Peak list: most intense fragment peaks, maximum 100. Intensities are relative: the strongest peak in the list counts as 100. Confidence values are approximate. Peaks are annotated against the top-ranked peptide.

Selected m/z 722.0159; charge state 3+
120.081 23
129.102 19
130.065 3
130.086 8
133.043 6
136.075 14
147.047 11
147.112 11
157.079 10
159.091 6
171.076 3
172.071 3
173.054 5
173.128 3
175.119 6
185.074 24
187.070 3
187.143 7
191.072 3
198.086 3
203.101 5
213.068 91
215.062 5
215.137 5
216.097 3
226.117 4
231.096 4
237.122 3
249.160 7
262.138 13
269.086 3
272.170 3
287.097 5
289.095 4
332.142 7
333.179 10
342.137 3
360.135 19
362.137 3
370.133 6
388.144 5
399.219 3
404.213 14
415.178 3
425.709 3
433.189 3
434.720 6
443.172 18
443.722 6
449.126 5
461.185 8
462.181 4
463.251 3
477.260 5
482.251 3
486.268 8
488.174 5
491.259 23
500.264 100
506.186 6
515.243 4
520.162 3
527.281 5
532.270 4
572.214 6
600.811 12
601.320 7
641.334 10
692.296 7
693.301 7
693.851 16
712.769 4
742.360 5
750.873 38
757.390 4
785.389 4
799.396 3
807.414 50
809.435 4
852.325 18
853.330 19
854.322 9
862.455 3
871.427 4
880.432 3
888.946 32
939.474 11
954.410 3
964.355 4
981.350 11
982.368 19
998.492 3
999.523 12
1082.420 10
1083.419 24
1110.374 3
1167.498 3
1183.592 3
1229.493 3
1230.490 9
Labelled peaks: 175.119 = y1 +R | 272.170 = y2 +P | 641.334 = y6 | 399.219 = y7^2 +R | 463.251 = y8^2 +Q | 527.281 = y9^2 +Q | 600.811 = y10^2 +F | 693.851 = y11^2 +W | 750.873 = y12^2 +N | 807.414 = y13^2 +L | 888.946 = y14^2 +Y | 939.474 = y15^2 +T | 173.054 = b2 +DG | 287.097 = b3 +N | 388.144 = b4 +T | 1183.592 = y10-17 | 742.360 = y12-17^2 | 880.432 = y14-17^2 | 269.086 = b3-18 | 370.133 = b4-18 | 120.081 = imm F | 136.075 = imm Y | 159.091 = imm W
Possible peptides:
1. DGNTYLNWFQQRPGQSPR (confidence 99%)
Chemical formula: C95H138N30O29; Monoisotopic mass: 2163.0246 Da; Explained intensity: 27%; Backbone bonds with an ion: 13 of 17; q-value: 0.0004; Peptide ends: one end was not made by the enzyme; Order not shown by the fragments: D1-G2, P13-S16

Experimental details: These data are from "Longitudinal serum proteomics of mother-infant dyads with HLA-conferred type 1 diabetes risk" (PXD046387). This sample is of Homo sapiens origin. Conditions of this sample: material: cord blood serum; clinical group: HLA-conferred type 1 diabetes risk; time: birth. Digestion enzyme: trypsin. The spectra come from Q Exactive HF, and fragmentation was by HCD.